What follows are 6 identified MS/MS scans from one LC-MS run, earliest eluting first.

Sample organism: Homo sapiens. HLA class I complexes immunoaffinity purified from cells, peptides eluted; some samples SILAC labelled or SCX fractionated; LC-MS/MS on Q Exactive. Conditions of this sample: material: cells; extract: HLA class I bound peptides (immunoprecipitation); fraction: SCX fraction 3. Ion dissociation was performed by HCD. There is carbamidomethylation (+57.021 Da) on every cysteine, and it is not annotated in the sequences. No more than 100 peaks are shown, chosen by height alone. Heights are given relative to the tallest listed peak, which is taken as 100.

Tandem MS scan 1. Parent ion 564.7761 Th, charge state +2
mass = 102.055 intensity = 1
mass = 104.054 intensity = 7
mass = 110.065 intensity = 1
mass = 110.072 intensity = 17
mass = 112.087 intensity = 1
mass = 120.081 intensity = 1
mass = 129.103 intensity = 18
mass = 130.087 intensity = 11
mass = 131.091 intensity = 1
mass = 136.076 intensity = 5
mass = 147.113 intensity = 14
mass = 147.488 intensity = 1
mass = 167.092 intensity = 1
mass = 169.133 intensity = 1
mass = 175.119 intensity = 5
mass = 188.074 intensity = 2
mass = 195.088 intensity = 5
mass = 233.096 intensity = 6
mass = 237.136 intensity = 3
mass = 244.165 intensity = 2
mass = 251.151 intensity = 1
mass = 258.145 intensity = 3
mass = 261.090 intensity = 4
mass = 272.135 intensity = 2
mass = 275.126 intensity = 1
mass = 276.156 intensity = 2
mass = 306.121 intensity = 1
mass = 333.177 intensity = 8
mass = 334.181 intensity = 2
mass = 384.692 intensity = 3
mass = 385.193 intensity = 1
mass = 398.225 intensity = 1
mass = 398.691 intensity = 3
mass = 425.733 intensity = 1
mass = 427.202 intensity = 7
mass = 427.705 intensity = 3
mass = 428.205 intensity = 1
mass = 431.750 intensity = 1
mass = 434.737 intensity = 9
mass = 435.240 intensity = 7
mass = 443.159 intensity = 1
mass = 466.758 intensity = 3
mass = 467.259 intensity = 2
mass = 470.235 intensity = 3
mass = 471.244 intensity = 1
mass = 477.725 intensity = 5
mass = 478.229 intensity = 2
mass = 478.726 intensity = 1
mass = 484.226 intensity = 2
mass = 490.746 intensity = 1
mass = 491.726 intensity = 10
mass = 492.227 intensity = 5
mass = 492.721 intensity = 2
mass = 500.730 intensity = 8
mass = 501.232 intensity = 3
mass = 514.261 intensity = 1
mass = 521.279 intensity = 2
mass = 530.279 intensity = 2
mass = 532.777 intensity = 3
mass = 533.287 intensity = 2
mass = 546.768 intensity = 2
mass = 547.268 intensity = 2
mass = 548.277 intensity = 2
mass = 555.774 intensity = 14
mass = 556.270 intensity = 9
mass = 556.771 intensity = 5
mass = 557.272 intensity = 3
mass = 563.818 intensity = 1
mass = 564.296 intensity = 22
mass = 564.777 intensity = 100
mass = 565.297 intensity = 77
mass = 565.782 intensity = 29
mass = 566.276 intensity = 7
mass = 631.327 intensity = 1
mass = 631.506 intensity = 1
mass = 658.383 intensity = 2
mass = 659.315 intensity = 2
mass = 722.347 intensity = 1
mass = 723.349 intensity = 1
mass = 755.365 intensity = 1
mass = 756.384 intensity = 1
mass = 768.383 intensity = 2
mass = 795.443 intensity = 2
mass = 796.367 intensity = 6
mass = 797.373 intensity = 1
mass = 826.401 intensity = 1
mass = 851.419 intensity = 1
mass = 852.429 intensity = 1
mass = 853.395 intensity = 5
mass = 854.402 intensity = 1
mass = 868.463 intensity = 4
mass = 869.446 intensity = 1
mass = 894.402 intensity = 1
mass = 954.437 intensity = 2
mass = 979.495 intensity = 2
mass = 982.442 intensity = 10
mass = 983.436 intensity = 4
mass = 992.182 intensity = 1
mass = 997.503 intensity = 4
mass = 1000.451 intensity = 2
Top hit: MELREHGEK 99%
Matched intensity: 58% | Cleavages seen: 8 of 8
What each peak is: 564.777 [precursor²⁺] | 129.103 [y1-H2O] | 110.072 [H immonium] | 555.774 [precursor-H2O²⁺] | 147.113 [y1] | 130.087 [y1-NH3] | 491.726 [b8²⁺] | 982.442 [b8] | 434.737 [y7²⁺] | 556.270 [precursor-H2O²⁺ iso1] | 333.177 [y3] | 427.202 [b7²⁺] | 104.054 [M immonium] | 435.240 [y7²⁺ iso1] | 796.367 [b6] | 233.096 [a2] | 556.771 [precursor-H2O²⁺ iso2] | 195.088 [internal HG] | 853.395 [b7] | 492.227 [b8²⁺ iso1] | 261.090 [b2] | 868.463 [y7] | 997.503 [y8] | 557.272 [precursor-H2O²⁺ iso3] | 470.235 [y4] | 427.705 [b7²⁺ iso1] | 398.691 [b6²⁺] | 258.145 [y2-H2O] | 276.156 [y2] | 768.383 [a6] | 979.495 [y8-H2O] | 530.279 [b4] | 334.181 [y3 iso1] | 659.315 [b5] | 797.373 [b6 iso1] | 854.402 [b7 iso1] | 755.365 [y6] | 112.087 [R-NH3 immonium] | 428.205 [b7²⁺ iso2] | 425.733 [y7-H2O²⁺] | 490.746 [y8-NH3²⁺] | 102.055 [E immonium] | 131.091 [y1-NH3 iso1] | 167.092 [internal HG-CO] | 631.327 [a5]

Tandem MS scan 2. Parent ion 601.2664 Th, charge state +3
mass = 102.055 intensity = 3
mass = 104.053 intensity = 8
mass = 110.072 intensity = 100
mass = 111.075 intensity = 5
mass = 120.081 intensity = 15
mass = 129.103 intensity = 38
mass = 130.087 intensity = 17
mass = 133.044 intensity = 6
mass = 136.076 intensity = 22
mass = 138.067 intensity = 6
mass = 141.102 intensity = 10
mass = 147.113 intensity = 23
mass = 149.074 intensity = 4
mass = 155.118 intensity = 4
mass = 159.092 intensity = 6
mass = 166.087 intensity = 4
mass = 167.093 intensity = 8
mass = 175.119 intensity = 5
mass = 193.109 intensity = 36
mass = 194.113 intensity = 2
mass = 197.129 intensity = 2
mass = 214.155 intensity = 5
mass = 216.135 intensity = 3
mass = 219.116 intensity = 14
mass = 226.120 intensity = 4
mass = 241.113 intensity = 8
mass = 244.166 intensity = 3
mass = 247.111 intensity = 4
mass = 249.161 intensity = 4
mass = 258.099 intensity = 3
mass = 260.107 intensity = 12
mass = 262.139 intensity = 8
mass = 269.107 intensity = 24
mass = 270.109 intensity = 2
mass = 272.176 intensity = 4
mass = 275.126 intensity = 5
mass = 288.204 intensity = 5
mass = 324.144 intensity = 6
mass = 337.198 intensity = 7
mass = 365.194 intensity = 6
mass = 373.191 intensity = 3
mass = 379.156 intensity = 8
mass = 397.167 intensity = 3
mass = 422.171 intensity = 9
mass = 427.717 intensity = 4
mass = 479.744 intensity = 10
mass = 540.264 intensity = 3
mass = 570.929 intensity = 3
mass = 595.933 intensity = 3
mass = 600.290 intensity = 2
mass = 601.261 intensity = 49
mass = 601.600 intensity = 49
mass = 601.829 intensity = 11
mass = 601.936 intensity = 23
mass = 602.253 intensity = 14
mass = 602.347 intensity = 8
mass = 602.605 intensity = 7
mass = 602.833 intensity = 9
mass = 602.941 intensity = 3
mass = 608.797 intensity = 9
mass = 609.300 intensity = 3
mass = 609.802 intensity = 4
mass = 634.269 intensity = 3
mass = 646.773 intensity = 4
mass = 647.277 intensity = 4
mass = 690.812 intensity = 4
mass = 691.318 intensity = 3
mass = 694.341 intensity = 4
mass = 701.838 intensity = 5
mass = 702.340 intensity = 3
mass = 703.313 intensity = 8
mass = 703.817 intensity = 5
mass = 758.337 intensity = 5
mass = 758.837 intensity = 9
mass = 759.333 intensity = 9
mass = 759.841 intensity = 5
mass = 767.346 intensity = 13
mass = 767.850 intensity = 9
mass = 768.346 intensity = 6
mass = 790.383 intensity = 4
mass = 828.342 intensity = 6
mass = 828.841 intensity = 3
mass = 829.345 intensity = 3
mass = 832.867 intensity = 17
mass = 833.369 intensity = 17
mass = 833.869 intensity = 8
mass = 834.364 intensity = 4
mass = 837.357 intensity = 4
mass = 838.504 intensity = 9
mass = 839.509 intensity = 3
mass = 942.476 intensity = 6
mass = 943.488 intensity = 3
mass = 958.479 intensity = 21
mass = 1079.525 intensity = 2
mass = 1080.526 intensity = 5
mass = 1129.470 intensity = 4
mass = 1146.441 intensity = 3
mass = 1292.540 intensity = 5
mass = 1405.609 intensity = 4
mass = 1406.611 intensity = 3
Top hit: HMQLYCDRYLCDK 99%
Matched intensity: 50% | Cleavages seen: 10 of 12
What each peak is: 110.072 [H immonium] | 129.103 [y1-H2O] | 269.107 [b2] | 147.113 [y1] | 136.076 [Y immonium] | 832.867 [y12²⁺] | 130.087 [y1-NH3] | 833.369 [y12²⁺ iso1] | 767.346 [y11²⁺] | 260.107 [internal MQ] | 767.850 [y11²⁺ iso1] | 758.837 [y11-NH3²⁺] | 759.333 [y11-NH3²⁺ iso1] | 422.171 [y3] | 379.156 [b3-H2O] | 262.139 [y2] | 104.053 [M immonium] | 703.313 [y10²⁺] | 241.113 [a2] | 833.869 [y12²⁺ iso2] | 768.346 [y11²⁺ iso2] | 133.044 [C(cam) immonium] | 828.342 [b12²⁺] | 111.075 [H immonium iso1] | 1292.540 [y9] | 703.817 [y10²⁺ iso1] | 758.337 [y11-H2O²⁺] | 247.111 [b4-NH3²⁺] | 1129.470 [y8] | 690.812 [b10²⁺] | 1405.609 [y10] | 646.773 [y9²⁺] | 427.717 [y6²⁺] | 647.277 [y9²⁺ iso1] | 834.364 [y12²⁺ iso3] | 828.841 [b12²⁺ iso1] | 691.318 [b10²⁺ iso1] | 397.167 [b3] | 634.269 [b9²⁺] | 1406.611 [y10 iso1] | 373.191 [internal MQL] | 829.345 [b12²⁺ iso2] | 270.109 [b2 iso1]

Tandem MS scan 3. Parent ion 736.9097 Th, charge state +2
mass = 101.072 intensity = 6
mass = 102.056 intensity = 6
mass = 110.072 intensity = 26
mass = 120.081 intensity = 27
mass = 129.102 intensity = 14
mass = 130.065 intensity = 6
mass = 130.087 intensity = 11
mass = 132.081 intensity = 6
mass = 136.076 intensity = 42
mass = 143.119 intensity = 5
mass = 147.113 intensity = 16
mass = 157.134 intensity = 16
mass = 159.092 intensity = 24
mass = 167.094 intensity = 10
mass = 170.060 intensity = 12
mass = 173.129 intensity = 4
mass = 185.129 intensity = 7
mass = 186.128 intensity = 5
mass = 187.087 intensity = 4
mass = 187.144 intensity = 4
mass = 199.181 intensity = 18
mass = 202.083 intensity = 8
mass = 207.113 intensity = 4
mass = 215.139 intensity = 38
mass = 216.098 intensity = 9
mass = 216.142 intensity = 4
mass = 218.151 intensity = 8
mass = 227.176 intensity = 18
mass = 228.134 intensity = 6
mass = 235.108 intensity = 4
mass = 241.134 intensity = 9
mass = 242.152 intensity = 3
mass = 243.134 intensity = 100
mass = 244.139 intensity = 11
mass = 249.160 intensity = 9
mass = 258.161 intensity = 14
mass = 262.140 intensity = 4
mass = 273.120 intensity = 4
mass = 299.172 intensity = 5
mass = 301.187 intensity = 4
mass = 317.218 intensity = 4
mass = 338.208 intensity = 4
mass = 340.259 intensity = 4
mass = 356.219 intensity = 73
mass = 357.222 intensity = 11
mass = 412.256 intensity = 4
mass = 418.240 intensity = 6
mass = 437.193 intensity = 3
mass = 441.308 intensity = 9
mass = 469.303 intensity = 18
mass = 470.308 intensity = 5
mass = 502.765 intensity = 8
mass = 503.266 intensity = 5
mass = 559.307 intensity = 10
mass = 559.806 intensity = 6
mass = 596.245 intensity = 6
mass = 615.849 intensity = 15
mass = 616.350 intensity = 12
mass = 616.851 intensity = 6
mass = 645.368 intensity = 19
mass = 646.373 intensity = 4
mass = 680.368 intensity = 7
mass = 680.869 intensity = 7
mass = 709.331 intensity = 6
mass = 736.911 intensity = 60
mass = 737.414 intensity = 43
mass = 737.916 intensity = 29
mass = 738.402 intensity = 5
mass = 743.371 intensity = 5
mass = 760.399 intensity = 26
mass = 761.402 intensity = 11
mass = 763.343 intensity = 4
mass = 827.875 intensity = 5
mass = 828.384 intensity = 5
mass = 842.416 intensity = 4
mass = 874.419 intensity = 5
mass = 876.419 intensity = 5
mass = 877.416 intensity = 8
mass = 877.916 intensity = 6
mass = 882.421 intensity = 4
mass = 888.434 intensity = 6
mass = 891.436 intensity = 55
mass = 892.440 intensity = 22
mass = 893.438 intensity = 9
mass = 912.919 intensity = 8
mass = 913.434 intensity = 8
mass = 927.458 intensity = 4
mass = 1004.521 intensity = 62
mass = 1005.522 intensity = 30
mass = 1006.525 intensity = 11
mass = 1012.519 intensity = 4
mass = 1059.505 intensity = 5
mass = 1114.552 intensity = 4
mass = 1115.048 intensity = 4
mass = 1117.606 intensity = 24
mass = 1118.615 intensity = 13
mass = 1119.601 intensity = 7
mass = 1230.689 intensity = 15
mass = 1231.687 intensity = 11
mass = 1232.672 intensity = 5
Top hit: LELLLMDNLRDK 99%
Matched intensity: 69% | Cleavages seen: 10 of 11
What each peak is: 243.134 [b2] | 356.219 [b3] | 1004.521 [y8] | 736.911 [precursor²⁺] | 891.436 [y7] | 737.414 [precursor²⁺ iso1] | 215.139 [a2] | 1005.522 [y8 iso1] | 737.916 [precursor²⁺ iso2] | 760.399 [y6] | 1117.606 [y9] | 892.440 [y7 iso1] | 645.368 [y5] | 199.181 [internal LL-CO] | 227.176 [internal LL] | 469.303 [b4] | 147.113 [y1] | 615.849 [y10²⁺] | 1230.689 [y10] | 129.102 [y1-H2O] | 1118.615 [y9 iso1] | 616.350 [y10²⁺ iso1] | 244.139 [b2 iso1] | 1006.525 [y8 iso2] | 1231.687 [y10 iso1] | 761.402 [y6 iso1] | 357.222 [b3 iso1] | 130.087 [y1-NH3] | 559.307 [y9²⁺] | 441.308 [a4] | 893.438 [y7 iso2] | 502.765 [y8²⁺] | 680.368 [y11²⁺] | 680.869 [y11²⁺ iso1] | 102.056 [E immonium] | 228.134 [internal NL] | 616.851 [y10²⁺ iso2] | 559.806 [y9²⁺ iso1] | 418.240 [y3] | 503.266 [y8²⁺ iso1] | 743.371 [y6-NH3] | 470.308 [b4 iso1] | 338.208 [b3-H2O] | 216.142 [a2 iso1] | 340.259 [internal LLL] | 262.140 [y2] | 646.373 [y5 iso1]

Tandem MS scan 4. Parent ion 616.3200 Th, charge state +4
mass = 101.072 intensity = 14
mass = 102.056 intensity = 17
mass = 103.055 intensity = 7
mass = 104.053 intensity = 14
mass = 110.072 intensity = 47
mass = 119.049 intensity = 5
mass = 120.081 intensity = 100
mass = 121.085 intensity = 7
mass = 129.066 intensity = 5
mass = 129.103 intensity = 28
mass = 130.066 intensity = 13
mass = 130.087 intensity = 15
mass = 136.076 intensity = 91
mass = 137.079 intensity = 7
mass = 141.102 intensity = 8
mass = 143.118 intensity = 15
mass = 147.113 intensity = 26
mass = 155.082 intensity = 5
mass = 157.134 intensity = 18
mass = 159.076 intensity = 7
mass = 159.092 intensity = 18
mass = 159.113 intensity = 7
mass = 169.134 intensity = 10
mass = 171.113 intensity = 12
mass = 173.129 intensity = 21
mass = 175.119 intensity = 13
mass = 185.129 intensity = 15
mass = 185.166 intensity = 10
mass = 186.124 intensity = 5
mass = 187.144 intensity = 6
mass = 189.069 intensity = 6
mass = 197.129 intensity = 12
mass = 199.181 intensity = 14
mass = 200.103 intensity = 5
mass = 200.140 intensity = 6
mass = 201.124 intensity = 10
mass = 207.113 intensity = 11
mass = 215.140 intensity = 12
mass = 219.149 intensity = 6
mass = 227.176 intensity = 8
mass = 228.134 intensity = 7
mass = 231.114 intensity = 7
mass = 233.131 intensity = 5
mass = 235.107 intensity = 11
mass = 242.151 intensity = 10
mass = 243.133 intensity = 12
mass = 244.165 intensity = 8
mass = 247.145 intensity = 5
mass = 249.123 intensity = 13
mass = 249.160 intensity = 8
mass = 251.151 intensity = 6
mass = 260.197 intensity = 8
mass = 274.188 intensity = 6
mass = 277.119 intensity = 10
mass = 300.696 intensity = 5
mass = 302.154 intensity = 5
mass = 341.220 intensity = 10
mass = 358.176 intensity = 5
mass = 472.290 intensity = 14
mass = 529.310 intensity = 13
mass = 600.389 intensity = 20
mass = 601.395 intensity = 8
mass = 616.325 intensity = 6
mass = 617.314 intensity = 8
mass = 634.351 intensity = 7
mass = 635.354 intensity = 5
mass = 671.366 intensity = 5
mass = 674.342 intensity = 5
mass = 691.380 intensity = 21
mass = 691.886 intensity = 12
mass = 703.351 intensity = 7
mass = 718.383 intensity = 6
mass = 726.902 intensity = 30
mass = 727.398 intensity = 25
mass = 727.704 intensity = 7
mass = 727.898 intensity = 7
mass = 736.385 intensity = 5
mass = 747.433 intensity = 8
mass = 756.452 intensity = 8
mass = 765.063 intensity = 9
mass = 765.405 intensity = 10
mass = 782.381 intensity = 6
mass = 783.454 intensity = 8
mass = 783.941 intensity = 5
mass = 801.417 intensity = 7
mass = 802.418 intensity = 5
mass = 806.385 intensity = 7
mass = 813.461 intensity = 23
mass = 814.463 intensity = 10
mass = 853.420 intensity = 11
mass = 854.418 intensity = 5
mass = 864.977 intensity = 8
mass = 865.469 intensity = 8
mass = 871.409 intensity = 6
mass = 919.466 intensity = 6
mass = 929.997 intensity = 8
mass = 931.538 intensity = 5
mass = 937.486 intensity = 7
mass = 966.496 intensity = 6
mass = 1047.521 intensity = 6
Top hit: FSEGALEYLANLDRAPDPTVRK 90%
Matched intensity: 41% | Cleavages seen: 8 of 21
What each peak is: 120.081 [F immonium] | 136.076 [Y immonium] | 726.902 [y13²⁺] | 129.103 [y1-H2O] | 147.113 [y1] | 727.398 [y13²⁺ iso1] | 691.380 [y12²⁺] | 600.389 [y5] | 102.056 [E immonium] | 130.087 [y1-NH3] | 691.886 [y12²⁺ iso1] | 207.113 [a2] | 235.107 [b2] | 242.151 [internal GAL] | 783.454 [y14²⁺] | 601.395 [y5 iso1] | 864.977 [y15²⁺] | 137.079 [Y immonium iso1] | 727.898 [y13²⁺ iso2] | 121.085 [F immonium iso1] | 634.351 [y11²⁺] | 718.383 [y13-NH3²⁺] | 616.325 [precursor⁴⁺] | 300.696 [y5²⁺]

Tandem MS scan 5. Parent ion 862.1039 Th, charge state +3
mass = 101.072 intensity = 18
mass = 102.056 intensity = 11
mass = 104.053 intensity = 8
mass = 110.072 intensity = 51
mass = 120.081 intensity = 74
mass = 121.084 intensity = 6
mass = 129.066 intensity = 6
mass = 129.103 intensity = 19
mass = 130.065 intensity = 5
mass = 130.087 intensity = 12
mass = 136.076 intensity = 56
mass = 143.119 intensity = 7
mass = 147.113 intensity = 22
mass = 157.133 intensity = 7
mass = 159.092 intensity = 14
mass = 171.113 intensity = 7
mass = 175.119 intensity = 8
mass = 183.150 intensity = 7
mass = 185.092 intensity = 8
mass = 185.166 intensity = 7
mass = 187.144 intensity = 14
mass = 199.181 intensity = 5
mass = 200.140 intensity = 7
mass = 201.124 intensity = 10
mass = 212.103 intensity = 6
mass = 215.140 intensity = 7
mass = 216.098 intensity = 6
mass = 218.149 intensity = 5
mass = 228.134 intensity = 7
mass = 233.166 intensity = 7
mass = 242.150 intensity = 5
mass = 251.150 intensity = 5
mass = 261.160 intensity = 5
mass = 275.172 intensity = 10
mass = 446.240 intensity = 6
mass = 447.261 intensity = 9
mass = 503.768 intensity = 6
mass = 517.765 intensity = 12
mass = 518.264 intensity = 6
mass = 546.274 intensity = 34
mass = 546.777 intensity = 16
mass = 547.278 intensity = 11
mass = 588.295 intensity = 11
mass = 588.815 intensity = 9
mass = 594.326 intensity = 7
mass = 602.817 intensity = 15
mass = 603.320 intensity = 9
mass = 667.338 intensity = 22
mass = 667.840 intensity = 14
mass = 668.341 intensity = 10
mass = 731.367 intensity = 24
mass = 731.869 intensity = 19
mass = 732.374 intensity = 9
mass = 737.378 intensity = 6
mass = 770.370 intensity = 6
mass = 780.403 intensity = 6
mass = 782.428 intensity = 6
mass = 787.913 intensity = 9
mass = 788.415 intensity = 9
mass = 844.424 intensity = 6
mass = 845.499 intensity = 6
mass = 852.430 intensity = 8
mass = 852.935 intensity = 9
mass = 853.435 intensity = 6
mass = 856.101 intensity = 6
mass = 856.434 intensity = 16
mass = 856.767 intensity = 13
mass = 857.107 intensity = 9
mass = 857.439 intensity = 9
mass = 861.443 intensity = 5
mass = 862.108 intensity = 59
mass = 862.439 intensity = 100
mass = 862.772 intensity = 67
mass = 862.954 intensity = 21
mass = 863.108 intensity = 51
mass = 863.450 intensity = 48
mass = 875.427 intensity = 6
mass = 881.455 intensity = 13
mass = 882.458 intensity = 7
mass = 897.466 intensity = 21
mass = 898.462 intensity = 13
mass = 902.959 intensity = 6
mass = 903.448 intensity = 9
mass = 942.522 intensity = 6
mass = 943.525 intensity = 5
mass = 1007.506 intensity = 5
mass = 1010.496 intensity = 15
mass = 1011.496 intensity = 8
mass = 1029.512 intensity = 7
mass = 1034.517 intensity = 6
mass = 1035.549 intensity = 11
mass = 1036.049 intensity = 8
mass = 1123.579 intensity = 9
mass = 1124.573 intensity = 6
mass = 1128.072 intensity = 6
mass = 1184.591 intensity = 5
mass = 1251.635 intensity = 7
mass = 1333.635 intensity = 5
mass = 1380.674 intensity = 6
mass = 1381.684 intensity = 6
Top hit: ACIRAPIDHGLEQLETWFTAGAK 99%
Matched intensity: 73% | Cleavages seen: 15 of 22
What each peak is: 862.439 [precursor³⁺ iso1] | 120.081 [F immonium] | 862.772 [precursor³⁺ iso2] | 862.108 [precursor³⁺] | 863.108 [precursor³⁺ iso3] | 110.072 [H immonium] | 546.274 [b10²⁺] | 731.367 [b13²⁺] | 147.113 [y1] | 667.338 [b12²⁺] | 897.466 [b8] | 129.103 [y1-H2O] | 731.869 [b13²⁺ iso1] | 101.072 [Q immonium] | 856.434 [precursor-NH3³⁺] | 546.777 [b10²⁺ iso1] | 602.817 [b11²⁺] | 1010.496 [y9] | 667.840 [b12²⁺ iso1] | 159.092 [W immonium] | 881.455 [y8] | 898.462 [b8 iso1] | 856.767 [precursor-NH3³⁺ iso1] | 130.087 [y1-NH3] | 517.765 [b9²⁺] | 102.056 [E immonium] | 547.278 [b10²⁺ iso2] | 668.341 [b12²⁺ iso2] | 275.172 [y3] | 201.124 [y2-NH3] | 857.439 [precursor-NH3³⁺ iso3] | 1123.579 [y10] | 447.261 [y5] | 857.107 [precursor-NH3³⁺ iso2] | 852.935 [b15²⁺ iso1] | 787.913 [b14²⁺] | 603.320 [b11²⁺ iso1] | 788.415 [b14²⁺ iso1] | 732.374 [b13²⁺ iso2] | 1011.496 [y9 iso1] | 852.430 [b15²⁺] | 143.119 [internal GL-CO] | 200.140 [y2-H2O] | 1251.635 [y11] | 882.458 [y8 iso1] | 594.326 [y6] | 171.113 [internal GL] | 1380.674 [y12] | 856.101 [precursor-H2O³⁺] | 844.424 [y15²⁺] | 121.084 [F immonium iso1] | 853.435 [b15²⁺ iso2] | 129.066 [internal AG] | 902.959 [b16²⁺] | 1034.517 [b9] | 1381.684 [y12 iso1] | 518.264 [b9²⁺ iso1] | 782.428 [b7] | 780.403 [y7] | 1124.573 [y10 iso1] | 242.150 [internal QL] | 218.149 [y2]

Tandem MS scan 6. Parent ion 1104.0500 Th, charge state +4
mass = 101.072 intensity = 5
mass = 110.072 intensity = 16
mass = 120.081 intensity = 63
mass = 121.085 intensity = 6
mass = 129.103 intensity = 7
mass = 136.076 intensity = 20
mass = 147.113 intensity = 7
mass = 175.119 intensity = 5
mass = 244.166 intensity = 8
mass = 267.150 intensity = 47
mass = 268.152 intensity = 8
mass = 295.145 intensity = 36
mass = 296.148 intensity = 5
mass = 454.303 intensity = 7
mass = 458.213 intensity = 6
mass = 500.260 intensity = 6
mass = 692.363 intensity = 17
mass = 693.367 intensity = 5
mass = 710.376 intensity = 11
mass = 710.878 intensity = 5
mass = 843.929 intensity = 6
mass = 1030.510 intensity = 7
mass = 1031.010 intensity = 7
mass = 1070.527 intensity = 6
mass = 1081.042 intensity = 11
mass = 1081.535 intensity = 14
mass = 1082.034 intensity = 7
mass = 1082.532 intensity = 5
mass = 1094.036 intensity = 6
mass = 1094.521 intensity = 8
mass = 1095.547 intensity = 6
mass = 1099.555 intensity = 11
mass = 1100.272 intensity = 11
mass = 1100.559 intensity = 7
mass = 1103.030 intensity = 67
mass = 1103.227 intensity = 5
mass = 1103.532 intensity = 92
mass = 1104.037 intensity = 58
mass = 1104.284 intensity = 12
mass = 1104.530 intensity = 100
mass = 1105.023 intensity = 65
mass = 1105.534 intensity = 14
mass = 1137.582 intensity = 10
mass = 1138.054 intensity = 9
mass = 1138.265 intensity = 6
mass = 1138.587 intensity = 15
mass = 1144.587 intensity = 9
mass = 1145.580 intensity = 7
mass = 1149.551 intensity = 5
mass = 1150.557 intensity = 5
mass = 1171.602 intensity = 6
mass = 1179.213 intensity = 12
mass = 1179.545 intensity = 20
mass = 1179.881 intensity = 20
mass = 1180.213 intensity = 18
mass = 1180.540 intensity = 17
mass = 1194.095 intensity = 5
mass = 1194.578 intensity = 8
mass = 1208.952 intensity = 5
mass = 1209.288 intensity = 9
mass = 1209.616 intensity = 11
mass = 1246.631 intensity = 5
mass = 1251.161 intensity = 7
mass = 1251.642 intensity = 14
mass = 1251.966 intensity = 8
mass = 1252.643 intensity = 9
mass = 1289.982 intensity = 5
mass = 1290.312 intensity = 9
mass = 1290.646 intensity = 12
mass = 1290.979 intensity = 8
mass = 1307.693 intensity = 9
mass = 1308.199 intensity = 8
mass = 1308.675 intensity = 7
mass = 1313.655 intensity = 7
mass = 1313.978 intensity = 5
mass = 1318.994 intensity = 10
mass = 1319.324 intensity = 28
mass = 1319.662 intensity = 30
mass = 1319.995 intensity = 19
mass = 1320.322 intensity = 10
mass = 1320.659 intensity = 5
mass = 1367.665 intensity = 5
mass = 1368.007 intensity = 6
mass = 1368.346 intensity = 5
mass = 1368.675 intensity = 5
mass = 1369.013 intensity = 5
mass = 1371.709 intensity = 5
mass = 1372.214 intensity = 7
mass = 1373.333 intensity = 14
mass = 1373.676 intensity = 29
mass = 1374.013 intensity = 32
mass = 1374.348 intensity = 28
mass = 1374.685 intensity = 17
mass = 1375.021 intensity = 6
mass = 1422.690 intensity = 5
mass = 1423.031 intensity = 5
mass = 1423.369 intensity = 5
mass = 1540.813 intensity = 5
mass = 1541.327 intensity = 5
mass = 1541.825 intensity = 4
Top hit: FFYSDQNVDSRDPVQLNLLYVQARDDILNGSHPVSFDK as its M+1 isotope 90%
Matched intensity: 44% | Cleavages seen: 11 of 37
What each peak is: 120.081 [F immonium] | 267.150 [a2] | 295.145 [b2] | 1374.013 [y36³⁺ iso2] | 1319.662 [y35³⁺ iso2] | 1373.676 [y36³⁺ iso1] | 1374.348 [y36³⁺ iso3] | 1319.324 [y35³⁺ iso1] | 136.076 [Y immonium] | 1319.995 [y35³⁺ iso3] | 692.363 [y6] | 110.072 [H immonium] | 1251.642 [y33³⁺] | 1373.333 [y36³⁺] | 1081.535 [y19²⁺ iso1] | 1290.646 [y34³⁺ iso2] | 1081.042 [y19²⁺] | 1209.616 [y32³⁺ iso2] | 1137.582 [y20²⁺] | 1318.994 [y35³⁺] | 1209.288 [y32³⁺ iso1] | 1290.312 [y34³⁺ iso1] | 1307.693 [y23²⁺] | 1251.966 [y33³⁺ iso1] | 1290.979 [y34³⁺ iso3] | 268.152 [a2 iso1] | 1308.199 [y23²⁺ iso1] | 1372.214 [y24²⁺ iso1] | 147.113 [y1] | 1082.034 [y19²⁺ iso2] | 129.103 [y1-H2O] | 454.303 [internal LNLL] | 121.085 [F immonium iso1] | 458.213 [b3] | 1371.709 [y24²⁺] | 693.367 [y6 iso1] | 296.148 [b2 iso1] | 1422.690 [b37³⁺] | 1082.532 [y19²⁺ iso3] | 101.072 [Q immonium] | 1208.952 [y32³⁺] | 1423.369 [b37³⁺ iso2] | 1289.982 [y34³⁺] | 1423.031 [b37³⁺ iso1]